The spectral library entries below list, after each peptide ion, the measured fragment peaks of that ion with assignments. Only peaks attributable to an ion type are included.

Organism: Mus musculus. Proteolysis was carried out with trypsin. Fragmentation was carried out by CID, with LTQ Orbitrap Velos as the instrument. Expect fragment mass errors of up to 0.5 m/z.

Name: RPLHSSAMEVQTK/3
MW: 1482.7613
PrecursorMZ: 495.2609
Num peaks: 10
339.81 44 b6^2
375.38 54 b7^2
504.36 64 b4
505.39 83 b9^2
550.43 30 y10-H2O^2
591.33 35 b5
604.42 100 y5
605.50 33 y5+i
735.51 79 y6
806.51 60 y7
Estimated confidence: 99%